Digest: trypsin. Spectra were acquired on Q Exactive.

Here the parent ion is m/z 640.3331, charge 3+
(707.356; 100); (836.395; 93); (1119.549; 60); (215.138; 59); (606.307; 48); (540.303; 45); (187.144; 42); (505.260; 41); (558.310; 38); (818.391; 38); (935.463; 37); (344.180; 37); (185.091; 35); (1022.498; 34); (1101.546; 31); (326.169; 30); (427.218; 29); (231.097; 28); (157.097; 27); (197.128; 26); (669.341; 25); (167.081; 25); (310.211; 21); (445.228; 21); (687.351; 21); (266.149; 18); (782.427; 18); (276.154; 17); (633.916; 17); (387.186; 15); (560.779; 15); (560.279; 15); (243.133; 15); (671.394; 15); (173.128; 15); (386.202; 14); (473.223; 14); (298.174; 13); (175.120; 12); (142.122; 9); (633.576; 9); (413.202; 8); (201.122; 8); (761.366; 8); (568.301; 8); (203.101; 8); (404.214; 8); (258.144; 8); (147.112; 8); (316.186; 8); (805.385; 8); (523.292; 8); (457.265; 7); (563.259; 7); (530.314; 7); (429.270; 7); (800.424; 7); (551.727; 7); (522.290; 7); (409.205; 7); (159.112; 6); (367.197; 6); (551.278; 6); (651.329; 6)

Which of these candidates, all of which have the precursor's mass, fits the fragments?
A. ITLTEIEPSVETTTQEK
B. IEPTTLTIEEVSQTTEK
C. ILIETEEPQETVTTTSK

Pick A, ITLTEIEPSVETTTQEK. Matches among the b and y ions: 15 for A, 4 for B and 1 for C.

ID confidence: 0.99
Identified fragments: 147.112: y1, 157.097: internal PS-CO, 167.081: internal PS-H2O, 185.091: internal PS, 187.144: a2, 197.128: b2-H2O, 203.101: internal TT, 215.138: b2, 231.097: internal TE, 243.133: internal EI, 258.144: y2-H2O, 276.154: y2, 298.174: internal TLT-H2O, 310.211: b3-H2O, 316.186: internal TLT, 326.169: internal LTE-H2O, 344.180: internal LTE, 386.202: y3-H2O, 387.186: y3-NH3, 404.214: y3, 413.202: internal EPSV, 427.218: internal IEPS, 429.270: b4, 445.228: internal TLTE, 457.265: internal LTEI, 473.223: internal TEIE, 505.260: y4, 530.314: a5, 540.303: b5-H2O, 551.278: y10-H2O 2+, 558.310: b5, 560.279: y10 2+, 560.779: y10 2+ 13C, 606.307: y5, 671.394: b6, 707.356: y6, 782.427: b7-H2O, 818.391: y7-H2O, 836.395: y7, 935.463: y8, 1022.498: y9, 1101.546: y10-H2O, 1119.549: y10